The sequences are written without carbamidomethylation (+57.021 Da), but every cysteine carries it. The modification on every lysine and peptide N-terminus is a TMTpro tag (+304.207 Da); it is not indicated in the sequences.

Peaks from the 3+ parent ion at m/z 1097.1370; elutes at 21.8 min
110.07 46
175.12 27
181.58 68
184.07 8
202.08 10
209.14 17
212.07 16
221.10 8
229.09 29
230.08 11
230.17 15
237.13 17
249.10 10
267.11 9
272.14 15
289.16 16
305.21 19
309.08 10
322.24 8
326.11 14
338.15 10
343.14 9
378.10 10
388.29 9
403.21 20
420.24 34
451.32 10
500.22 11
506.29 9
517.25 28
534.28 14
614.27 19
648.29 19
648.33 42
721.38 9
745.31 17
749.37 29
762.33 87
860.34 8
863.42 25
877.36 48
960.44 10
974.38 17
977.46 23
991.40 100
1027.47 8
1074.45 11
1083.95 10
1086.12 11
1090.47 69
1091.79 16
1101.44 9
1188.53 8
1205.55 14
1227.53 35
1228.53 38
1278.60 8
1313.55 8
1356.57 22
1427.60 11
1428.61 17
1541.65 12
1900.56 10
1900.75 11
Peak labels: 175.12: y1 +R; 289.16: y2 +N; 403.21: y3 +N; 517.25: y4 +N; 648.29: y5 +M; 762.33: y6 +N; 877.36: y7 +D; 991.40: y8 +N; 1090.47: y9 +V; 1227.53: y10 +H; 614.27: y10++; 1356.57: y11 +E; 1427.60: y12 +A; 1541.65: y13 +N; 420.24: b1 +D; 534.28: b2 +N; 648.33: b3 +N; 749.37: b4 +T; 863.42: b5 +N; 977.46: b6 +N; 1205.55: b8 +NN; 272.14: y2-NH3; 500.22: y4-NH3; 745.31: y6-NH3; 860.34: y7-NH3; 974.38: y8-NH3; 960.44: b6-NH3; 1188.53: b8-NH3; 506.29: a2; 721.38: a4; 184.07: int. NS-H2O; 202.08: int. NS; 209.14: int. HV-CO; 229.09: int. NN; 230.08: int. ND; 237.13: int. HV; 249.10: int. EH-H2O; 267.11: int. EH; 338.15: int. AEH; 343.14: int. NNN; 110.07: Imm-H; 305.21: intact tag; 1228.53: y10 M+1; 1428.61: y12 M+1
Putative peptide: DNNTNNNNNNSNNNAEHVNDNMNNNR
Chance of being right: 99%
Modifications: only the fixed ones; Molecular formula: C117[13C]7H194N48[15N]2O54S; Calculated mass: 3288.3868 Da; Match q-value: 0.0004; Protein's organism: Plasmodium falciparum; Measured neutral mass: 3288.389 Da; Order taken from the database: N9-N13

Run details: Derived from Plasmodium falciparum 3D7. The sample: strain: 3D7; material: schizonts; treatment: compound 2 for 2 h then washout for 15 min; extract: phosphopeptides (SMOAC TiO2 and Fe-NTA), high pH reversed-phase fraction; tmt mix: PKG-GFP control, pkg T695A and pkg T695E lines (rapamycin treated), 3 biological x 2 technical replicates; fraction: 4. For digestion, trypsin was used. Spectra were recorded on Orbitrap Eclipse using HCD fragmentation.